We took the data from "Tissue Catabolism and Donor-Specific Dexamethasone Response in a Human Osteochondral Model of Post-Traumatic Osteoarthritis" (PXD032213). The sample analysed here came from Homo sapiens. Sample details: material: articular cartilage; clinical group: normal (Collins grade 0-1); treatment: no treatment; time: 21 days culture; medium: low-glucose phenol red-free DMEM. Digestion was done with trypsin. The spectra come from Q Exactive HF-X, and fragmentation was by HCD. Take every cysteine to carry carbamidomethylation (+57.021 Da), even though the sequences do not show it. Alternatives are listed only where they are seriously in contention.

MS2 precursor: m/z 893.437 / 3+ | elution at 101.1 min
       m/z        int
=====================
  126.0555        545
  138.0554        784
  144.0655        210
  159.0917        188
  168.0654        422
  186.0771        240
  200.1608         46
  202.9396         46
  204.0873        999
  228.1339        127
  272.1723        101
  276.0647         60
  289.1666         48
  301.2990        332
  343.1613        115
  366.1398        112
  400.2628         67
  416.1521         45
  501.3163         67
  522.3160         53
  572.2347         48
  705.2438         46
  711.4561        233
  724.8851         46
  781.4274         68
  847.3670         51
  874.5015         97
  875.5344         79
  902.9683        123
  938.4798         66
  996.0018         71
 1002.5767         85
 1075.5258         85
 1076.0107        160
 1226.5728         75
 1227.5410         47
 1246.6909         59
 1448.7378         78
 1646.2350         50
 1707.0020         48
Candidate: GGLDWCNAGWLSDGSVQ(deam)YPITKPR (low)
Neutral mass: 2677.289 Da
Assigned peaks: imm W = 159.09 | b3 = 228.13 | y2 = 272.17 | b4 = 343.16 | y3 = 400.26 | y4 = 501.32 | y6 = 711.46 | y13^2 = 724.89 | y14^2 = 781.43 | y7 = 874.50 | y16^2 = 902.97 | y17^2 = 938.48 | y19^2 = 1075.53 | y11 = 1246.69 | y13 = 1448.74